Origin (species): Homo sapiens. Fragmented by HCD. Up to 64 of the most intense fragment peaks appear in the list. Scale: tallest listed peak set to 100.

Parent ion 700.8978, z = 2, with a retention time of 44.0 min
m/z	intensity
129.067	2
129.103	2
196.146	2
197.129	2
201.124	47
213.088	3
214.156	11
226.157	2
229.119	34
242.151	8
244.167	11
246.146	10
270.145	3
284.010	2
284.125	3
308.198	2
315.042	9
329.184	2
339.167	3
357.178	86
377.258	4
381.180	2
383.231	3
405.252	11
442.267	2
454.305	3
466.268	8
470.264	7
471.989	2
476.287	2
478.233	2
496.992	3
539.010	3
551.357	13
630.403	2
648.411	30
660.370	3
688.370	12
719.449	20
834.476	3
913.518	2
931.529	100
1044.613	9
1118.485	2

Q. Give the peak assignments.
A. 244.167 y2 +PK | 454.305 y4 +PI | 551.357 y5 +P | 648.411 y6 +P | 719.449 y7 +A | 834.476 y8 +D | 931.529 y9 +P | 466.268 y9++ | 1044.613 y10 +I | 229.119 b2 +N[Deamidated]I | 357.178 b3 +Q | 470.264 b4 +I | 129.103 y1-H2O | 226.157 y2-H2O | 913.518 y9-H2O | 339.167 b3-H2O | 201.124 a2 | 329.184 a3 | 442.267 a4 | 213.088 PD internal | 214.156 IQ-CO internal | 242.151 IQ internal | 284.125 PDA internal | 308.198 PPI internal | 381.180 PDAP internal | 405.252 PPPI internal | 478.233 PDAPP internal

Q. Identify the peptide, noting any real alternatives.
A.
#1 N[Deamidated]IQIPDAPPPIPK	confident

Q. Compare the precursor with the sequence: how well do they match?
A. Expected m/z 700.8928; deviation +7.1 ppm.

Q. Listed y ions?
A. y2, y4, y5, y6, y7, y8, y9 and y10.

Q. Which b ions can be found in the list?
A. b2, b3 and b4.